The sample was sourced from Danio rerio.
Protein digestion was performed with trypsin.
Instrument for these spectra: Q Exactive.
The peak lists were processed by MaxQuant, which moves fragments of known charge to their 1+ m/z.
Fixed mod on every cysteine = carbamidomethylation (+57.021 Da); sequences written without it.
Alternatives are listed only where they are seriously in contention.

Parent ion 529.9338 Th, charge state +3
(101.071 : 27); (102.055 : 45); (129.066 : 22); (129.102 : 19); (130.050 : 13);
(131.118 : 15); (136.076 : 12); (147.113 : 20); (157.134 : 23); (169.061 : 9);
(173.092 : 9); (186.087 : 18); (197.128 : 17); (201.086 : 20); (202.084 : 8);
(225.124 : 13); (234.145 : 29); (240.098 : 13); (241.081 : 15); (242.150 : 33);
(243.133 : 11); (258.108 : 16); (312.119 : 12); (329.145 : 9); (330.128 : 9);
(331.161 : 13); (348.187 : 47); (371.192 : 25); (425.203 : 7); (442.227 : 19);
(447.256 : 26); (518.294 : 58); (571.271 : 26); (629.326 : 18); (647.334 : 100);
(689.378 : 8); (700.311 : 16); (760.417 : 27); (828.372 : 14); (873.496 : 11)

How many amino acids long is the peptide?
Residues: 14.

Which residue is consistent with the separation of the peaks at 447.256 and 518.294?
Taking the difference yields 71.038, in agreement with alanine (A), residue mass 71.037.

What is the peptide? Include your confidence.
#1 LQEAEEQIEAVNSK: 0.99

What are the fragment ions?
y1 147.113, y2 234.145, y3 348.187, y4 447.256, y5 518.294, y6 647.334, y7 760.417, b2 242.150, b3 371.192, b4 442.227, b5 571.271, b6 700.311, b7 828.372, y1-H2O 129.102, y3-NH3 331.161, y6-H2O 629.326, b2-NH3 225.124, b4-NH3 425.203, internal EA-CO 173.092, internal EA 201.086, internal NS 202.084, internal QE-H2O 240.098, internal IE 243.133, internal QE 258.108, internal EAE-H2O 312.119, internal QEA 329.145, internal EAE 330.128, imm. Q 101.071, imm. E 102.055